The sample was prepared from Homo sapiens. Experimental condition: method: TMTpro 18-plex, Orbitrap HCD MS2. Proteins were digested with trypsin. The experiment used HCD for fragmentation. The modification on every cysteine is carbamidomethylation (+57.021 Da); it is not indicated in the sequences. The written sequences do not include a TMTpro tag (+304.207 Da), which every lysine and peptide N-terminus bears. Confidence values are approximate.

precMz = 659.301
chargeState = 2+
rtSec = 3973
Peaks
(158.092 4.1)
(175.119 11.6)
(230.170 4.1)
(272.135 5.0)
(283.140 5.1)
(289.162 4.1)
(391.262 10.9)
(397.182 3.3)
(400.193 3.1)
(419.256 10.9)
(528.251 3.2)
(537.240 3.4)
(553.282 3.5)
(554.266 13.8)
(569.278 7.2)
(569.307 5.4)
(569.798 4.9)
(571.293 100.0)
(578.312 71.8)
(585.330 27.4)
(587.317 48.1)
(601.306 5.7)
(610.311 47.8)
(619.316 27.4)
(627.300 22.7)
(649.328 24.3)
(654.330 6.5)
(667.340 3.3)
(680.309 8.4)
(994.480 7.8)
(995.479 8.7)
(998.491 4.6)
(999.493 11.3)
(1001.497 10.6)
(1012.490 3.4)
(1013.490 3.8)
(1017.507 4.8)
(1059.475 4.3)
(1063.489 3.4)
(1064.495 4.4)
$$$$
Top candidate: NM[+15.9949]T[+79.9663]PGQNR (confidence 99%)
Monoisotopic mass: 1316.5869 Da
Share of listed intensity explained: 48%
Backbone bonds with an ion: 4 of 7
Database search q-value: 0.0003
Source protein: Nuclear pore complex protein Nup153 (NUP153, P49790)
Protein's organism: Homo sapiens
Stretches of unproven order: M2-T3, P4-Q6
What each peak is: 158.092 = y1-NH3 | 175.119 = y1 | 272.135 = y2-NH3 | 283.140 = internal PGQ | 289.162 = y2 | 391.262 = a1 | 397.182 = internal PGQN | 400.193 = y3-NH3 | 419.256 = b1 | 554.266 = y5-NH3 | 571.293 = y5 | 610.311 = precursor-H3PO4++ | 627.300 = precursor-CH4SO++ | 649.328 = b3-H3PO4 | 654.330 = y6-H3PO4